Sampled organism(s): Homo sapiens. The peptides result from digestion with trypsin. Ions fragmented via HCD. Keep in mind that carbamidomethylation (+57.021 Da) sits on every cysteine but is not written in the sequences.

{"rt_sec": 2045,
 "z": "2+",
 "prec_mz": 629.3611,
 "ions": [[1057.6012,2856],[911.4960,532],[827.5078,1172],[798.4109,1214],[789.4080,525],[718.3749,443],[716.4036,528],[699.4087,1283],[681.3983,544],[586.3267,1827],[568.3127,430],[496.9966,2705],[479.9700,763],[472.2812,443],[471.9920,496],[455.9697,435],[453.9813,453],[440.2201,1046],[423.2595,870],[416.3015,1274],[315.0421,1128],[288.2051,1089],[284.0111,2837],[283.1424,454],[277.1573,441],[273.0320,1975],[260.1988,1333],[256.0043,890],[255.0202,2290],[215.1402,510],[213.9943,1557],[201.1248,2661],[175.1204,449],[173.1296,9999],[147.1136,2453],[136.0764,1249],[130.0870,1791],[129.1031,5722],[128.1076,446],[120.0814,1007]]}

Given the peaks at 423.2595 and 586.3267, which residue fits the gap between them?
Delta = 163.0672; match: tyrosine (Y) (residue mass 163.0633).

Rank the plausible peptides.
TVTEKIYYLK
Chance of being right: 0.99
Also possible: none

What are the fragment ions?
147.1136	y1
260.1988	y2
423.2595	y3
586.3267	y4
699.4087	y5
827.5078	y6
1057.6012	y8
201.1248	b2
129.1031	y1-H2O
130.0870	y1-NH3
568.3127	y4-H2O
173.1296	a2
277.1573	IY internal
440.2201	IYY internal
472.2812	TEKI internal
136.0764	immonium Y

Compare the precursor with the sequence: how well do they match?
m/z calculated: 629.3581. Resulting error: +4.8 ppm.

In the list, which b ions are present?
b2.

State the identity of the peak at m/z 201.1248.
The peak at m/z 201.1248 is b2: the first 2 residues (TV), charge 1+.

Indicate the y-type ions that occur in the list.
y1, y2, y3, y4, y5, y6 and y8.